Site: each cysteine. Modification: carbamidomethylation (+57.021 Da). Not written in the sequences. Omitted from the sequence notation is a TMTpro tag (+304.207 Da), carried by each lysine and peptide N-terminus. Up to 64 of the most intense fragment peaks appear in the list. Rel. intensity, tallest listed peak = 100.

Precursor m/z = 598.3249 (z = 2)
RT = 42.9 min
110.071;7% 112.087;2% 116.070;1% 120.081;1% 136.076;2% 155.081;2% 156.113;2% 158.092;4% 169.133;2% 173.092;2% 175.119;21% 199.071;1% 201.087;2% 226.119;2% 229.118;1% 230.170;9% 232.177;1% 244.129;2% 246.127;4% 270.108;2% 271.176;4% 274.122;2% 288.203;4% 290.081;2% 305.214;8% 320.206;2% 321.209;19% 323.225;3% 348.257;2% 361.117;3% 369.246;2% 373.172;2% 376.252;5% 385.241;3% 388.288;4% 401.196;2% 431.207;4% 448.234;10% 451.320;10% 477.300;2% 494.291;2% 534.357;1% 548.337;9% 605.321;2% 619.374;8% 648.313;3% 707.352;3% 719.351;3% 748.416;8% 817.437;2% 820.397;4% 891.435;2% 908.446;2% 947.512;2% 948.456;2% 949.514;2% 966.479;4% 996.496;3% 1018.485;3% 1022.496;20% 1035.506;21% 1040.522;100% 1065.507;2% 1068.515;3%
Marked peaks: 112.09 -> imm. R-NH3, 158.09 -> y1-NH3, 175.12 -> y1, 226.12 -> int(TAA-H2O), 244.13 -> int(TAA), 271.18 -> y2-NH3, 288.20 -> y2, 305.21 -> whole tag, 348.26 -> a1, 361.12 -> int(AEC), 373.17 -> int(TAAE), 376.25 -> b1, 431.21 -> y3-NH3, 448.23 -> y3, 477.30 -> b2, 548.34 -> b3, 619.37 -> b4, 648.31 -> y5, 719.35 -> y6, 748.42 -> b5, 820.40 -> y7, 908.45 -> b6
Putative peptide: ATAAECLR (prob. 0.99)
Molecular formula: C43[13C]7H87N13[15N]2O16S
Precursor mass error: +0.1 ppm
Bond coverage: 7 of 7
Source protein: SRSF protein kinase 1 (Srpk1, O70551)
Order not fixed by the main ion series: none

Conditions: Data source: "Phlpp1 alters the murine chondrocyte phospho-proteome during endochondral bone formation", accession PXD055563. Source species: Mus musculus. Conditions of this sample: material: chondrocytes; extract: total protein (unenriched); fraction: 07. The enzyme used for digestion was trypsin. Data were collected on Orbitrap Fusion Lumos.